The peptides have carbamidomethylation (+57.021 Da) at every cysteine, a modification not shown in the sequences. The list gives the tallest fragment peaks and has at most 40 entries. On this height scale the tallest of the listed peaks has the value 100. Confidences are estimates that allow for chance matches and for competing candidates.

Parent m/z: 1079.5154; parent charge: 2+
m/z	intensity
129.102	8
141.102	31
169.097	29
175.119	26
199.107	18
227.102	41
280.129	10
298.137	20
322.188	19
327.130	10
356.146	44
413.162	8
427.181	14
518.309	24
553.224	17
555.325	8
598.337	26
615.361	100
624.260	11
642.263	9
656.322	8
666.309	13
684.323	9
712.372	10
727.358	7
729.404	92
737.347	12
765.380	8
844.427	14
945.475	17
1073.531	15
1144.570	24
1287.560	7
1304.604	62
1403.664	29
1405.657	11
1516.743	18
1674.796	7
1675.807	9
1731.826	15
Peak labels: 175.119 (y1), 322.188 (y2), 518.309 (y4), 615.361 (y5), 729.404 (y6), 844.427 (y7), 945.475 (y8), 1073.531 (y9), 1144.570 (y10), 1304.604 (y11), 1403.664 (y12), 1516.743 (y13), 1674.796 (y15), 1731.826 (y16), 169.097 (b2), 298.137 (b3), 427.181 (b4), 642.263 (b7), 598.337 (y5-NH3), 712.372 (y6-NH3), 1287.560 (y11-NH3), 280.129 (b3-H2O), 624.260 (b7-H2O), 737.347 (b8-H2O), 141.102 (a2), 199.107 (int PE-CO), 227.102 (int PE), 327.130 (int DNP), 356.146 (int PEE), 413.162 (int PEEG), 1675.807 (y15 iso1)
Hits:
- APEEGGTLVCAQTDNPPVFR: confident, 99%
PTMs: only the fixed ones; Formula: C92H144N26O32S; Monoisotopic mass: 2157.0161 Da; Intensity explained: 90%; Protein match: Aspartokinase (lysC, B4EYR9); Measured neutral mass: 2157.016 Da

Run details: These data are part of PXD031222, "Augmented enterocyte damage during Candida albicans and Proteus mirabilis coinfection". The study's record names Candida albicans and Proteus mirabilis HI4320. Conditions of this sample: strain: HI4320; medium: KBM cell culture medium; treatment: none (unconditioned medium); time: 5 h. The proteins underwent trypsin digestion. Spectra from Q Exactive HF.